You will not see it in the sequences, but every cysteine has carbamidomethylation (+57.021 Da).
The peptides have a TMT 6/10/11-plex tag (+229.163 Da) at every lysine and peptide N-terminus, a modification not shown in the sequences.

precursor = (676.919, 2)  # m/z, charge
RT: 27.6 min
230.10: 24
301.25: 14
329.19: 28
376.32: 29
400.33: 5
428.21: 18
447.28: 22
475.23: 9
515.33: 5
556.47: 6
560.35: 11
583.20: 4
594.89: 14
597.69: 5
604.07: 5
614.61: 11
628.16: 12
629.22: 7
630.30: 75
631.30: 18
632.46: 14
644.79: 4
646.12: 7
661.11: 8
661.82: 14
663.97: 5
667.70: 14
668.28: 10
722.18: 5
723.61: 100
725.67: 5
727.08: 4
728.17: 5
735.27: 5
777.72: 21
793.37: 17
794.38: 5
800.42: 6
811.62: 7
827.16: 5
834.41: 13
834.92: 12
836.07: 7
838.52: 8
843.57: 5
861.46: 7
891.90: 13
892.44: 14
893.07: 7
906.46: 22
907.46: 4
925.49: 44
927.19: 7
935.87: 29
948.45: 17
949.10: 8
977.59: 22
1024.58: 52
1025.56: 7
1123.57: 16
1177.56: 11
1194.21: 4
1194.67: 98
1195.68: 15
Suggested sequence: VVSDYLAK
P(correct): 0.99
Not ruled out: -
Formula: C57[13C]8H107N11[15N]2O17; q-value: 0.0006; From protein: Aconitate hydratase A (acnA, P25516); Position in protein: 475-482; Organism: Escherichia coli; Precursor neutral mass: 1351.823 Da
Peak labels: 723.61 y4; 630.30 b4; 1024.58 y7; 925.49 y6; 376.32 y1; 329.19 b1; 447.28 y2; 977.59 b7; 906.46 b6; 428.21 b2; 631.30 b4 13C; 793.37 b5; 301.25 a1; 667.70 precursor-H2O^2; 560.35 y3; 838.52 y5; 1025.56 y7 13C; 794.38 b5 13C; 400.33 a2; 515.33 b3

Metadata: The sample was taken from Escherichia coli. Recorded for this sample: strain: DH5-alpha; material: cell lysate digest; medium: LB broth. Proteolytic enzyme: trypsin. Instrument = Orbitrap Fusion; fragmentation = CID. Fragment tolerance: 0.5 m/z.